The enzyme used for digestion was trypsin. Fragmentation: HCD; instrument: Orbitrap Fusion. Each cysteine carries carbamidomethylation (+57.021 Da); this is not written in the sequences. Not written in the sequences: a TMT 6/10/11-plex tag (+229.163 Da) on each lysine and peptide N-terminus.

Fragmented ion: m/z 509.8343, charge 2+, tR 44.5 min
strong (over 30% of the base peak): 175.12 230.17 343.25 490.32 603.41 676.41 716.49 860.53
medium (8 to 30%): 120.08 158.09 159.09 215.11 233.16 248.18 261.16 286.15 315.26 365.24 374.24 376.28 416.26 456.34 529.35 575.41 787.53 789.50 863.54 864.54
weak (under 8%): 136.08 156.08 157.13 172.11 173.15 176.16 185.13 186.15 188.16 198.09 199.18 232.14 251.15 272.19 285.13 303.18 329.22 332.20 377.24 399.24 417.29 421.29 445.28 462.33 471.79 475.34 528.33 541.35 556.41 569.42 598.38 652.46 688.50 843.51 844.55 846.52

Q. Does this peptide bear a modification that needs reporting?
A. The answer is no.

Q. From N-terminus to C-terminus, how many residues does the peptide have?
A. 7 residues long.

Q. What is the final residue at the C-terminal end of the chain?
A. Arginine, symbol R.

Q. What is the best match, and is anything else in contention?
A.
1. IFLLAGR	0.99

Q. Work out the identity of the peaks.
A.
imm. F 120.08
internal-LA-CO 157.13
y1-NH3 158.09
y1 175.12
internal-LA 185.13
y2-NH3 215.11
cleaved tag 230.17
y2 232.14
internal-FL-CO 233.16
internal-FL 261.16
y3-NH3 286.15
y3 303.18
a1 315.26
b1 343.25
internal-FLL 374.24
y4-NH3 399.24
y4 416.26
internal-FLLA 445.28
a2 462.33
b2 490.32
y5 529.35
a3 575.41
b3 603.41
y6 676.41
a4 688.50
b4 716.49
b5 787.53
b6 844.55